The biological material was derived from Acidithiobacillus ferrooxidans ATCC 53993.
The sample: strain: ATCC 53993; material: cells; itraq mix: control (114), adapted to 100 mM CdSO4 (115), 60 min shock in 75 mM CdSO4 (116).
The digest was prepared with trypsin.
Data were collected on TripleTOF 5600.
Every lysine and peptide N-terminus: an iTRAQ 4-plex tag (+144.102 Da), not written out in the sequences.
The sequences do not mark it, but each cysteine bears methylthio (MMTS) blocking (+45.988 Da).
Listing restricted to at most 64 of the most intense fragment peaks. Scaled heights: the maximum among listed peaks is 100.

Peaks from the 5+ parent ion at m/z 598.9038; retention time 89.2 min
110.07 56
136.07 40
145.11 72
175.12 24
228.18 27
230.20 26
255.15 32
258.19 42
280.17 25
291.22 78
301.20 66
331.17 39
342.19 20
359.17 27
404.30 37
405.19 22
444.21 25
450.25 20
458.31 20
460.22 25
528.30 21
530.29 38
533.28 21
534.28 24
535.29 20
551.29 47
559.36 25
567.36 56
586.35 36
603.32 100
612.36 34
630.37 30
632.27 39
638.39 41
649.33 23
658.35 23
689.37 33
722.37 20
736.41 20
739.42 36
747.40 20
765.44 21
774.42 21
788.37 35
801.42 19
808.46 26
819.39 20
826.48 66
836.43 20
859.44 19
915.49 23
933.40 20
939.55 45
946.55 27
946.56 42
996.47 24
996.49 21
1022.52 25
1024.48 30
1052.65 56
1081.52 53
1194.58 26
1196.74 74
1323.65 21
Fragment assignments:
- y1 +R, 175.12
- y5, 603.32
- y7 +AK, 946.56
- b2 +GE, 331.17
- b3 +E, 460.22
- b5 +GD, 632.27
- b6 +R, 788.37
- b7²⁺ +V, 444.21
- b8 +H, 1024.48
- b9 +G, 1081.52
- b10 +L, 1194.58
- b11 +E, 1323.65
- a8, 996.49
- imm(H), 110.07
- imm(Y), 136.07
- tag ion, 145.11
Top hit: GEEGDRVHGLESGADDYLAKPFSPR (confident)
Backbone bonds with an ion: 12 of 24; Stretches of unproven order: G1-E2, G4-D5, S12-L18, A19-K20, P21-P24